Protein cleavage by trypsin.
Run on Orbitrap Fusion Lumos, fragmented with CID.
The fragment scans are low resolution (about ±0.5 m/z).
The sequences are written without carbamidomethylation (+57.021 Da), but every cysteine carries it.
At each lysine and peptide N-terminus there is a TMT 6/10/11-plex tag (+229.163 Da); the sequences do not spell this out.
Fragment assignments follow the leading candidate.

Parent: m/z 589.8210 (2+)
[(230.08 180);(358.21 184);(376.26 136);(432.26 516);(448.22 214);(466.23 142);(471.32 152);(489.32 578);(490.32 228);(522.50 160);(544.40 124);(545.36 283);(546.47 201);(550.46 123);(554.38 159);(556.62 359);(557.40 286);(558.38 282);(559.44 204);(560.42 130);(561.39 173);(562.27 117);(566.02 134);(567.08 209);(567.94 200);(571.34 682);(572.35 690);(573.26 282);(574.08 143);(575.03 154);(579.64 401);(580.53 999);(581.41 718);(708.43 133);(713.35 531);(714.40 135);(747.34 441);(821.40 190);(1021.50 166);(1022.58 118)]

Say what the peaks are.
y3	376.26
y5	550.46
y7	708.43
y8	821.40
b1	358.21
b2	471.32
parent-H2O++	580.53

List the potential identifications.
QISASSSNR - 99%

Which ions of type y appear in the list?
y3, y5, y7 and y8.